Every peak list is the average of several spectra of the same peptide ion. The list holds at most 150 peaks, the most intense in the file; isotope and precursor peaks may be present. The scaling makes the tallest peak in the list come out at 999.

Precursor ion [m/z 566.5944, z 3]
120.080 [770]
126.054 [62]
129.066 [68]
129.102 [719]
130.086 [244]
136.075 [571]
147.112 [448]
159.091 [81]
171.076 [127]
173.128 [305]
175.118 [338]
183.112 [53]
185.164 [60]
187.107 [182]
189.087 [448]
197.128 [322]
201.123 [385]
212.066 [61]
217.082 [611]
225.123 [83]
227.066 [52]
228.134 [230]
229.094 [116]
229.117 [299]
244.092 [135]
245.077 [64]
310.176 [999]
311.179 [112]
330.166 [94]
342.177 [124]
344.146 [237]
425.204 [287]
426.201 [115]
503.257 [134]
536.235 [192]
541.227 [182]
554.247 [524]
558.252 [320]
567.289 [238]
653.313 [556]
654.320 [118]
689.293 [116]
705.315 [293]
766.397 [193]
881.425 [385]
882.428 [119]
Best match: SELNNMQDLVEDYK
Conf.: 99%
Next best: none
Modifications: none | Molecular formula: C71H112N18O28S | Calculated mass: 1696.7614 Da | Matched intensity: 74% | Cleavages seen: 11 of 13 | From protein: Keratin, type II cytoskeletal 2 epidermal (KRT2, P35908)
Annotation: 129.102 y1-H2O, 130.086 y1-NH3, 136.075 imm. Y, 147.112 y1, 189.087 a2, 201.123 internal DL-CO, 217.082 b2, 227.066 internal ED-H2O, 228.134 internal LN, 229.094 internal NN, 229.117 internal DL, 244.092 internal QD, 245.077 internal ED, 310.176 y2, 311.179 y2 iso1, 330.166 b3, 342.177 internal LNN, 344.146 internal VED, 425.204 y3, 426.201 b4-H2O, 536.235 y4-H2O, 541.227 b5-NH3, 554.247 y4, 558.252 b5, 653.313 y5, 654.320 y5 iso1, 689.293 b6, 766.397 y6, 881.425 y7, 882.428 y7 iso1

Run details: The sample was sourced from Homo sapiens. Fragmentation used: HCD.